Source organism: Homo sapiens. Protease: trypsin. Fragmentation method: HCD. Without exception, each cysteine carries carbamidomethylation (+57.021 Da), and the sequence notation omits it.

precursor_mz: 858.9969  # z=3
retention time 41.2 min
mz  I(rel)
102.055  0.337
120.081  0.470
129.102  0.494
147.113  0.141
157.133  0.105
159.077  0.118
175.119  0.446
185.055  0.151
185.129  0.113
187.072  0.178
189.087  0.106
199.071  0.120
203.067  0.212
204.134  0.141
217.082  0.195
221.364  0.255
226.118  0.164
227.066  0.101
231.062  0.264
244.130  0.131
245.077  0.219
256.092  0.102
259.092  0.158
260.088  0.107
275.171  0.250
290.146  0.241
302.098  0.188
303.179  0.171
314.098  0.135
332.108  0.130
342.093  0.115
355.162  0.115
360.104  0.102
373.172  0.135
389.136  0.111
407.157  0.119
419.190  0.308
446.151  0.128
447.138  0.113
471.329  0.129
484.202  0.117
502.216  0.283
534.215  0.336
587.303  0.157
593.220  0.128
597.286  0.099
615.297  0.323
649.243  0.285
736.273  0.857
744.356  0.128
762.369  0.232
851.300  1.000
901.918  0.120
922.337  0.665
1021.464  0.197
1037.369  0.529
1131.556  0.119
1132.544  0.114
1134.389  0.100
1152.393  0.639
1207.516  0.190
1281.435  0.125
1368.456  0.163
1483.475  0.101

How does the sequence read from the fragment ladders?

Taking the precursor at m/z 858.9969 with its charge of 3+, we get a neutral mass of 2573.969 Da.

Take water plus a proton (19.018) as the start and read the y series from the C-terminus:
y1 175.119: +156.101 = R
y2 290.146: +115.027 = D
y3 419.190: +129.044 = E
y4 534.215: +115.025 = D
y5 649.243: +115.028 = D
y6 736.273: +87.030 = S
y7 851.300: +115.027 = D
y8 922.337: +71.037 = A
y9 1037.369: +115.032 = D
y10 1152.393: +115.024 = D
y11 1281.435: +129.042 = E
y12 1368.456: +87.021 = S
y13 1483.475: +115.019 = D
Last y ion to MH+: 1091.50 = residues not identified by this step

From the N-terminus, the b series, with one proton (1.007) as its origin:
b2 244.130: +243.123 = a gap (could be D + K, or R + S, in either order)
b3 373.172: +129.042 = E
b4 502.216: +129.044 = E
b5 615.297: +113.081 = L/I
b6 762.369: +147.072 = F
b 1207.516: +445.147 = residues not identified by this step

b 762.369 plus y 1483.475 differs from the neutral mass plus two protons by 330.14 = residues not identified by this step

The steps fix (243.123 Da)EELF(330.14 Da)DSEDDADSDDEDR, where a mass stands for residues that they leave open. L stands for leucine or isoleucine, which have the same mass.

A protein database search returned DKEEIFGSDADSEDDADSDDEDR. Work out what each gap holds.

243.123 Da is DK, whose residues add up to 243.122.
330.14 Da is GSDA, whose residues add up to 330.118.
Calculated mass 2573.964 Da; observed 2573.969 Da.

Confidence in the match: 0.99
Annotated peaks: y1 +R = 175.119, y2 +D = 290.146, y3 +E = 419.190, y4 +D = 534.215, y5 +D = 649.243, y6 +S = 736.273, y7 +D = 851.300, y8 +A = 922.337, y9 +D = 1037.369, y10 +D = 1152.393, y11 +E = 1281.435, y12 +S = 1368.456, y13 +D = 1483.475, b2 +DK = 244.130, b3 +E = 373.172, b4 +E = 502.216, b5 +I = 615.297, b6 +F = 762.369, b11 = 1207.516, y10-H2O = 1134.389, b2-H2O = 226.118, b3-H2O = 355.162, b4-H2O = 484.202, b5-H2O = 597.286, b6-H2O = 744.356, a5 = 587.303, internal DA-CO = 159.077, internal SD-H2O = 185.055, internal DA = 187.072, internal SE-CO = 189.087, internal SE-H2O = 199.071, internal SD = 203.067, internal SE = 217.082, internal ED-H2O = 227.066, internal DD = 231.062, internal ED = 245.077, internal EE = 259.092, internal GSD = 260.088, internal DAD = 302.098, internal DSE-H2O = 314.098, internal DSE = 332.108, internal EDD-H2O = 342.093, internal EDD = 360.104, internal FGSD = 407.157, internal DSED = 447.138, imm E = 102.055, imm F = 120.081